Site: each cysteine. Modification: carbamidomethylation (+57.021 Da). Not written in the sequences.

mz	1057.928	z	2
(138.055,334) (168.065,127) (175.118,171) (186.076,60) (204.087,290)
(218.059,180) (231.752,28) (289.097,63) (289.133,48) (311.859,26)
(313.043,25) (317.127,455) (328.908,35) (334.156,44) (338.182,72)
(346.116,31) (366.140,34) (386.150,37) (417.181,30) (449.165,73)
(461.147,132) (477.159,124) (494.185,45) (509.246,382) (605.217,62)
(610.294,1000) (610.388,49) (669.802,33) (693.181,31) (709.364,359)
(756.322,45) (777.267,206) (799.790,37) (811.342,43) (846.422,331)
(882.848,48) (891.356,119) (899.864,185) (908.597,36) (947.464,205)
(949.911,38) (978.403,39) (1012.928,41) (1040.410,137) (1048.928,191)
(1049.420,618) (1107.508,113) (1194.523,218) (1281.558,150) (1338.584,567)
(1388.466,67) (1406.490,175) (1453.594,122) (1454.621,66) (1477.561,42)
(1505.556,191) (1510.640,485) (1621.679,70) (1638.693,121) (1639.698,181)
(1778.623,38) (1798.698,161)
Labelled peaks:
175.118,y(1)
218.059,b(2)
289.097,int. CQ
289.133,a(3)
317.127,b(3)
338.182,y(2)
346.116,int. CQG
449.165,a(4)
461.147,int. CQGD
477.159,b(4)
509.246,y(4)
605.217,b(5)
610.294,y(5)
669.802,y(12)++
709.364,y(6)
777.267,b(7)
811.342,y(15)-NH3++
846.422,y(7)
891.356,y(16)-NH3++
899.864,y(16)++
947.464,y(8)
1048.928,parent-H2O++
1049.420,parent-NH3++
1107.508,y(9)
1194.523,y(10)
1281.558,y(11)
1338.584,y(12)
1388.466,b(13)-H2O
1406.490,b(13)
1453.594,y(13)
1477.561,a(14)
1505.556,b(14)
1510.640,y(14)
1621.679,y(15)-NH3
1638.693,y(15)
1639.698,y(15) 13C
1798.698,y(16)
Ranked matches:
1) CGVCQGDGSSCTHVTGNYR, firm
Molecular formula: C81H127N29O32S3; Calculated mass: 2113.8364 Da; Matched intensity: 82%; Bonds covered: 16 of 18; Taxon: Mus musculus; Order taken from the database: C1-G2, G16-N17

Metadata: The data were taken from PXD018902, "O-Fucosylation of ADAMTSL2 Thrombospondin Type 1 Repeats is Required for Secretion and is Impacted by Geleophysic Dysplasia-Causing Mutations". The biological material was derived from Mus musculus. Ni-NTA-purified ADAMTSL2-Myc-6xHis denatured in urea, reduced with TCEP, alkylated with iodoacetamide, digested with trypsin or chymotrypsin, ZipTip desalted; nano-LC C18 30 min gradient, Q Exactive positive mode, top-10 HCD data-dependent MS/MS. Sample details: strain: HEK293T (expression host); material: purified recombinant ADAMTSL2-Myc-6xHis protein. Digestion enzyme: trypsin. Mass spectrometer Q Exactive, fragmentation HCD.